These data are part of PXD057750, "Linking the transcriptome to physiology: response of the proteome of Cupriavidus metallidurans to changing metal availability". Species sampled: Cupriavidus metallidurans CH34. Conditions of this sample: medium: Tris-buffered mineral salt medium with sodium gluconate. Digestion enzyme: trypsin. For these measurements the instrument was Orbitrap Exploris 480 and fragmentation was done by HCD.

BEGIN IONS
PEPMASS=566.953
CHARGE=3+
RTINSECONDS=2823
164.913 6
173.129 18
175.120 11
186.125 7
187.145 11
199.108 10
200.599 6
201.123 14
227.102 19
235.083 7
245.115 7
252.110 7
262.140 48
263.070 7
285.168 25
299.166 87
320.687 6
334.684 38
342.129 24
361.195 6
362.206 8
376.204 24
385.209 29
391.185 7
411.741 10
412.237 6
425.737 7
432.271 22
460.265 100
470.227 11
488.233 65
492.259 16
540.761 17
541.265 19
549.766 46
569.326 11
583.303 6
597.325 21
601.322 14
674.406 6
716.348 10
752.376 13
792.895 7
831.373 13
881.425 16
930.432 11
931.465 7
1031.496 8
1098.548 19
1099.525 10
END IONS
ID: RGFVHATVDDLPEDK
ID confidence: firm, 99%
PTMs: none
Calculated monoisotopic mass: 1697.8373 Da
Bond coverage: 11 of 14
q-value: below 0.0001
Protein match: Amino-acid acetyltransferase (argAB, Q1LLM7)
Position in protein: 447-461
Neutral mass: 1697.837 Da
Fragment ions: 173.129 = int TV-CO, 199.108 = int PE-CO, 201.123 = int TV, 227.102 = int PE, 245.115 = y2-NH3, 262.140 = y2, 299.166 = b5 2+, 334.684 = b6 2+, 342.129 = int PED, 361.195 = b3, 376.204 = b7-H2O 2+, 385.209 = b7 2+, 391.185 = y3, 425.737 = b8-H2O 2+, 432.271 = a4, 460.265 = b4, 470.227 = y4-H2O, 488.233 = y4, 492.259 = b9 2+, 540.761 = b10-H2O 2+, 541.265 = b10-NH3 2+, 549.766 = b10 2+, 569.326 = a5, 583.303 = y5-H2O, 597.325 = b5, 601.322 = y5, 716.348 = y6, 752.376 = b7-NH3, 831.373 = y7, 930.432 = y8, 1031.496 = y9, 1098.548 = b10